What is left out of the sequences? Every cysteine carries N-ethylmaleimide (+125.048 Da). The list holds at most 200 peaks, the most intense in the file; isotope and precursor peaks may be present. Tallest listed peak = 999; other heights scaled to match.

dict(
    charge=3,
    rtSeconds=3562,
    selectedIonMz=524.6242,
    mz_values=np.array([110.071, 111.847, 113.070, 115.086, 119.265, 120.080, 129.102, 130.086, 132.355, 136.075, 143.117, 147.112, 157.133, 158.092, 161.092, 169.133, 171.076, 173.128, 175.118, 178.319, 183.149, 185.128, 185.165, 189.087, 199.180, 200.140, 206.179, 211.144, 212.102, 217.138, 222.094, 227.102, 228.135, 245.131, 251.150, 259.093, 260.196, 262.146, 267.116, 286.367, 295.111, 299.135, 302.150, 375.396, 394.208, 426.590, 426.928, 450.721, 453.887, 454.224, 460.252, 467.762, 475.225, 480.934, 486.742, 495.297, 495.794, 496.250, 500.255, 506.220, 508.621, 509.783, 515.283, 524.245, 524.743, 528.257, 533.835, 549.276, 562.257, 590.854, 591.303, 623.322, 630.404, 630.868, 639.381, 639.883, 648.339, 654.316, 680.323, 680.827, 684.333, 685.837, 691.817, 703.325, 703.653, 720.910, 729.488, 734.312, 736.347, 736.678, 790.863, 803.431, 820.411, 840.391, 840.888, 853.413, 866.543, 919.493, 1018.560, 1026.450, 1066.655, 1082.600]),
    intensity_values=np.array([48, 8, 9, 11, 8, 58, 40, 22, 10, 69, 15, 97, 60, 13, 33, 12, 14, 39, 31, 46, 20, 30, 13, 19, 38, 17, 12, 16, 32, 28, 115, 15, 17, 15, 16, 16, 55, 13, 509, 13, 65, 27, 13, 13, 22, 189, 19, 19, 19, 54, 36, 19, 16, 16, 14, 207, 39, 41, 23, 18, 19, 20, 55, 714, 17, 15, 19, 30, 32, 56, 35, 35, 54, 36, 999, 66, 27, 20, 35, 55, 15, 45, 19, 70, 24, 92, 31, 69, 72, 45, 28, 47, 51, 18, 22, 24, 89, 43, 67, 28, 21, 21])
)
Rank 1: MYPNSIHVTAVVLK, 0.99
Modified residues: none; Elemental formula: C72H118N18O19S; Mass error: -2.1 ppm; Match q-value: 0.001; Measured neutral mass: 1570.851 Da; Order not shown by the fragments: S5-I6, V8-V12
Peak labels:
110.071,imm. H
129.102,y1-H2O
130.086,y1-NH3
136.075,imm. Y
147.112,y1
212.102,int PN
251.150,int IH
260.196,y2
267.116,a2
295.111,b2
299.135,int PNS
426.590,y12+++
426.928,y12+++ iso1
533.835,y10++
549.276,int PNSIH
590.854,y11++
630.868,y12-NH3++
639.381,y12++
639.883,y12++ iso1
720.910,y13++
729.488,y7
866.543,y8
1066.655,y10

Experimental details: Species in the dataset: Yarrowia lipolytica and Rhodotorula toruloides. Sample conditions: strain: IFO0880; material: cells; method: label-free data-dependent acquisition, Orbitrap Fusion Lumos. Protease for the digest: trypsin. Fragmentation = HCD.